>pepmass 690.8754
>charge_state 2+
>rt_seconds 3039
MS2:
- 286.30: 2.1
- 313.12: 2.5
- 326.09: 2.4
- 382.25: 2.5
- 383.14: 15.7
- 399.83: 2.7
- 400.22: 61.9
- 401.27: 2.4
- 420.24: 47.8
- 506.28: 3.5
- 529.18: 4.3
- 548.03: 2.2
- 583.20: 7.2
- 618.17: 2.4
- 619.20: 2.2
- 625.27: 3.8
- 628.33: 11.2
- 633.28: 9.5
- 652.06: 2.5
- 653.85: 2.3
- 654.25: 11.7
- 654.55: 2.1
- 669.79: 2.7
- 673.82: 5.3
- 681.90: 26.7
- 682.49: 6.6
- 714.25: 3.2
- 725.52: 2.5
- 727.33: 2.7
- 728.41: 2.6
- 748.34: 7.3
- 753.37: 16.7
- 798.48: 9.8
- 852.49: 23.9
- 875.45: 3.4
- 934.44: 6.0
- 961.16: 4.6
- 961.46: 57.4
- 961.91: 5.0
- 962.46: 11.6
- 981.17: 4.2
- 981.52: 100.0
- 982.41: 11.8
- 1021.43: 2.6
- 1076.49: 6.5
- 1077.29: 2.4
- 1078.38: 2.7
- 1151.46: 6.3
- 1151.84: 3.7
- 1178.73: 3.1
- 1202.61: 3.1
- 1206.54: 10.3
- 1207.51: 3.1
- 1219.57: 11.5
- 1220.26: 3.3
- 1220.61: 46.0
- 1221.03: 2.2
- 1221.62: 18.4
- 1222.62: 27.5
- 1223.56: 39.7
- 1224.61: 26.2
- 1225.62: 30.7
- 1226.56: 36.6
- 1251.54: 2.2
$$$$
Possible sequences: {"[TMTpro]-DYAVVEPQR": "99%"}
PTMs: a TMTpro tag on the N-terminus | Elemental formula: C55[13C]7H98N14[15N]2O19 | Explained intensity: 53% | Cleavages seen: 7 of 8 | Protein match: Uncharacterized protein (KY5_1505c, A0A291Q4U5) | Position in protein: 97-105 | Taxon: Streptomyces formicae | Order not shown by the fragments: P7-Q8
Marked peaks: 981.52: b6; 400.22: y3; 961.46: y8; 420.24: b1; 681.90: p-H2O 2+; 852.49: b5; 753.37: b4; 383.14: y3-NH3; 982.41: b6 M+1; 654.25: b3; 628.33: y5; 1206.54: b8; 798.48: y7; 583.20: b2; 529.18: y4; 1207.51: b8 M+1; 399.83: y7 2+; 727.33: y6; 382.25: y3-H2O; 401.27: y3 M+1

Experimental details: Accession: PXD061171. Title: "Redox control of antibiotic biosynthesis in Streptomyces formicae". Taxonomy: Streptomyces formicae. The sample: material: whole-cell biomass; medium: SFM agar; time: 5 days growth. The digest was prepared with trypsin. Acquired on Orbitrap Eclipse with CID. Fragments were measured at unit resolution, so match them within 0.5 m/z.